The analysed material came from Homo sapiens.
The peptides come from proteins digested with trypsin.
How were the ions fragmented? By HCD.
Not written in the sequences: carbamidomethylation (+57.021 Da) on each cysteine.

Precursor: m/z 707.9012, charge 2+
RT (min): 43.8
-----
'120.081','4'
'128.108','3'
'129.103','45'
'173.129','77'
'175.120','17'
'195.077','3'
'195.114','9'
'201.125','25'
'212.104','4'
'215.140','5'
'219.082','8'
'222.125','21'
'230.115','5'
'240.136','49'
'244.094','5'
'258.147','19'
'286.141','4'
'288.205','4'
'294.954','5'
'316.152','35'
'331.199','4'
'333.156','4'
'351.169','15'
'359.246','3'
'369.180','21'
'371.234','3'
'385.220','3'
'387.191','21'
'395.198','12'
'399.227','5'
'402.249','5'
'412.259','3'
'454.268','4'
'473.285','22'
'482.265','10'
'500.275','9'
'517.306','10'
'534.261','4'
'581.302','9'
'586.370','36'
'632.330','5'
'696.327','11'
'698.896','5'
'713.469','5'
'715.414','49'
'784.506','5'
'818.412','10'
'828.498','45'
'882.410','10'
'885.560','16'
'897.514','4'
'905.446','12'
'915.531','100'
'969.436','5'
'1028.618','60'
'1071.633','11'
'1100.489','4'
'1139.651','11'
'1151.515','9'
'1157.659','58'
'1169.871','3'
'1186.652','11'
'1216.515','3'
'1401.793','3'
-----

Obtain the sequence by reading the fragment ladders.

A precursor at m/z 707.9012 with charge 2+ means a neutral mass of 1413.788 Da.

y series, read from the C-terminus, starting from water plus a proton (19.018):
y1 175.120: +156.102 = R
y2 288.205: +113.085 = L/I
y3 402.249: +114.044 = N
y4 473.285: +71.036 = A
y5 586.370: +113.085 = L/I
y6 715.414: +129.044 = E
y7 828.498: +113.084 = L/I
y8 915.531: +87.033 = S
y9 1028.618: +113.087 = L/I
y10 1157.659: +129.041 = E
Spacing between the final y ion and MH+: 257.14 = tentatively A + W, or E + K, or R + T, order unknown

b series | from N-terminus | start H+ (1.007):
b2 258.147: +257.140 = tentatively E + K, or R + T, order unknown
b3 387.191: +129.044 = E
b4 500.275: +113.084 = L/I

Partial sequence: [257.140]ELSLELANLR. Read L as L or I.

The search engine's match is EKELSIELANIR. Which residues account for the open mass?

257.140 = EK (calculated 257.138)
Calculated mass 1413.783 Da; observed 1413.788 Da.

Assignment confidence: firm, 99%
Fragment ions:
LS-CO internal 173.129
y1 175.120
LS internal 201.125
b2-H2O 240.136
b2 258.147
y2 288.205
b3-H2O 369.180
KEL internal 371.234
y3-NH3 385.220
b3 387.191
y3 402.249
LANI internal 412.259
y4 473.285
b4-H2O 482.265
b4 500.275
y5 586.370
p-H2O++ 698.896
y6 715.414
y7 828.498
y8-H2O 897.514
y8 915.531
y9 1028.618
y10-H2O 1139.651
y10 1157.659